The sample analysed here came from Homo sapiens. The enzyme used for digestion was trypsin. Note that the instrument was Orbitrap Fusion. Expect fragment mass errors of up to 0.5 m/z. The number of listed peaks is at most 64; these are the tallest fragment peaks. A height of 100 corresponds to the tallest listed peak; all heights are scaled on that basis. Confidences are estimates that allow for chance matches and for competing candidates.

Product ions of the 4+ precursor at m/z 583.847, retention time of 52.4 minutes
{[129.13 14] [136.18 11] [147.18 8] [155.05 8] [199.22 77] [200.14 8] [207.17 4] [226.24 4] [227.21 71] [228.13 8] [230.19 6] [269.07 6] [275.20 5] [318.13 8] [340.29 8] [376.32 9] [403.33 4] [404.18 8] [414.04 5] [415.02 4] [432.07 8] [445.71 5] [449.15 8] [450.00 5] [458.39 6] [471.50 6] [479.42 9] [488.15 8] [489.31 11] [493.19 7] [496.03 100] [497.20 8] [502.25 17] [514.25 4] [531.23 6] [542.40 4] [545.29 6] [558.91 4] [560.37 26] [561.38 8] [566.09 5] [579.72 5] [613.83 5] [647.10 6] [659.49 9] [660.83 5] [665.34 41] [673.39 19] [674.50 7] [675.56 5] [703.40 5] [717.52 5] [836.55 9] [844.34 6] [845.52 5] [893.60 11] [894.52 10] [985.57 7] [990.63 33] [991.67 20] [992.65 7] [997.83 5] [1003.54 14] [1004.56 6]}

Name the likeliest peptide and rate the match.
* LLIPGNYKLTASAPGYLAITKK | 0.99

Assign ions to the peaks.
129.13 is y(1)-H2O, 136.18 is imm. Y, 147.18 is y(1), 199.22 is a(2), 227.21 is b(2), 275.20 is y(2), 340.29 is b(3), 376.32 is y(3), 489.31 is y(4), 496.03 is y(9)++, 542.40 is y(5)-H2O, 560.37 is y(5), 561.38 is y(5) M+1, 660.83 is y(13)++, 665.34 is y(19)+++, 673.39 is y(6), 674.50 is y(6) M+1, 717.52 is y(14)++, 836.55 is y(7), 893.60 is y(8), 990.63 is y(9), 991.67 is y(9) M+1